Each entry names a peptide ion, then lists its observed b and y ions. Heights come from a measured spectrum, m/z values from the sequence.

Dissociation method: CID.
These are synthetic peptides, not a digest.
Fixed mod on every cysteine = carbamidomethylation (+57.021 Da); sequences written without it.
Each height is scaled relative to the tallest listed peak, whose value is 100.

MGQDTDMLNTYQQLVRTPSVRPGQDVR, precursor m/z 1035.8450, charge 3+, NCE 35
[671.347, 2] "y(6)"; [892.354, 14] "b(8)";
[1164.133, 1] "y(20)^2"; [1218.094, 3] "b(21)^2";
[1229.653, 4] "y(21)^2"; [1367.750, 1] "y(12)";
[1395.204, 4] "y(24)^2"; [1416.674, 100] "b(25)^2";
[1466.819, 2] "y(13)"

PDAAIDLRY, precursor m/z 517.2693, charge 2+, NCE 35
[182.081, 17] "y(1)"; [213.087, 17] "b(2)";
[284.124, 22] "b(3)"; [338.182, 6] "y(2)";
[355.161, 33] "b(4)"; [426.732, 56] "b(8)^2";
[451.266, 100] "y(3)"; [468.245, 22] "b(5)";
[468.743, 6] "y(8)^2"; [566.293, 61] "y(4)";
[583.272, 78] "b(6)"; [679.377, 61] "y(5)";
[750.414, 33] "y(6)"; [821.452, 44] "y(7)";
[852.457, 6] "b(8)"; [936.479, 17] "y(8)"

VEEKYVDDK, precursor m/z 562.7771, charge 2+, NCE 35
[229.118, 12] "b(2)"; [262.140, 64] "y(2)";
[358.161, 6] "b(3)"; [377.167, 9] "y(3)";
[448.722, 23] "y(7)^2"; [476.235, 8] "y(4)";
[486.256, 3] "b(4)"; [513.243, 9] "y(8)^2";
[639.298, 20] "y(5)"; [649.319, 6] "b(5)";
[748.388, 8] "b(6)"; [767.393, 14] "y(6)";
[863.415, 100] "b(7)"; [896.436, 36] "y(7)";
[978.441, 12] "b(8)"; [1025.479, 3] "y(8)"

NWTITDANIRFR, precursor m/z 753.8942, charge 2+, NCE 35
[301.130, 15] "b(2)"; [322.187, 6] "y(2)";
[388.730, 44] "y(6)^2"; [402.177, 7] "b(3)";
[446.243, 3] "y(7)^2"; [478.288, 2] "y(3)";
[496.767, 16] "y(8)^2"; [515.261, 2] "b(4)";
[553.309, 6] "y(9)^2"; [591.373, 2] "y(4)";
[603.833, 13] "y(10)^2"; [616.309, 3] "b(5)";
[696.873, 9] "y(11)^2"; [705.415, 3] "y(5)";
[731.336, 27] "b(6)"; [776.453, 100] "y(6)";
[891.480, 5] "y(7)"; [992.527, 10] "y(8)";
[1029.500, 2] "b(9)"; [1105.611, 4] "y(9)";
[1185.601, 7] "b(10)"; [1206.659, 4] "y(10)";
[1332.670, 6] "b(11)"

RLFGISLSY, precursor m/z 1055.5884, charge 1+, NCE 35
[382.197, 2] "y(3)"; [417.261, 9] "b(3)";
[469.229, 3] "y(4)"; [474.282, 13] "b(4)";
[582.313, 1] "y(5)"; [587.366, 15] "b(5)";
[639.335, 20] "y(6)"; [674.398, 19] "b(6)";
[786.403, 5] "y(7)"; [787.482, 27] "b(7)";
[874.515, 100] "b(8)"; [899.487, 6] "y(8)"

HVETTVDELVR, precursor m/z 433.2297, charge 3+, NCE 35
[175.119, 12] "y(1)"; [237.135, 3] "b(2)";
[258.661, 7] "y(4)^2"; [274.187, 31] "y(2)";
[284.640, 4] "b(5)^2"; [316.174, 49] "y(5)^2";
[334.174, 51] "b(6)^2"; [366.177, 23] "b(3)";
[387.271, 30] "y(3)"; [391.688, 10] "b(7)^2";
[416.232, 7] "y(7)^2"; [456.209, 23] "b(8)^2";
[467.225, 3] "b(4)"; [512.751, 49] "b(9)^2";
[516.314, 25] "y(4)"; [562.285, 21] "b(10)^2";
[568.273, 44] "b(5)"; [631.341, 100] "y(5)";
[667.341, 34] "b(6)"; [730.409, 5] "y(6)";
[782.368, 6] "b(7)"; [911.411, 6] "b(8)"

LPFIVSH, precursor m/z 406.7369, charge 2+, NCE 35
[156.077, 3] "y(1)"; [211.144, 8] "b(2)";
[243.109, 2] "y(2)"; [301.668, 8] "y(5)^2";
[342.177, 10] "y(3)"; [350.195, 100] "y(6)^2";
[358.213, 5] "b(3)"; [455.261, 9] "y(4)";
[471.297, 2] "b(4)"; [602.330, 28] "y(5)";
[699.382, 9] "y(6)"

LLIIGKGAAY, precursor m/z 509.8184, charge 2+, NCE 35
[182.081, 13] "y(1)"; [227.175, 60] "b(2)";
[253.118, 9] "y(2)"; [340.259, 42] "b(3)";
[381.177, 3] "y(4)"; [396.734, 31] "y(8)^2";
[419.281, 2] "b(9)^2"; [453.344, 32] "b(4)";
[566.293, 79] "y(6)"; [638.460, 3] "b(6)";
[679.377, 70] "y(7)"; [766.519, 11] "b(8)";
[792.461, 100] "y(8)"; [837.556, 30] "b(9)";
[905.545, 2] "y(9)"

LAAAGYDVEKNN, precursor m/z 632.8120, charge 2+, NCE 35
[185.128, 7] "b(2)"; [247.104, 17] "y(2)";
[256.166, 33] "b(3)"; [327.203, 30] "b(4)";
[359.672, 4] "y(6)^2"; [375.199, 54] "y(3)";
[384.224, 22] "b(5)"; [441.204, 6] "y(7)^2";
[469.714, 17] "y(8)^2"; [504.241, 61] "y(4)";
[505.233, 20] "y(9)^2"; [509.764, 37] "b(10)^2";
[540.751, 74] "y(10)^2"; [547.287, 52] "b(6)";
[566.785, 80] "b(11)^2"; [576.270, 48] "y(11)^2";
[603.310, 43] "y(5)"; [662.314, 24] "b(7)";
[718.337, 76] "y(6)"; [761.383, 48] "b(8)";
[881.400, 48] "y(7)"; [890.425, 80] "b(9)";
[938.421, 100] "y(8)"; [1009.458, 46] "y(9)";
[1018.520, 81] "b(10)"; [1080.496, 39] "y(10)";
[1132.563, 35] "b(11)"; [1151.533, 6] "y(11)"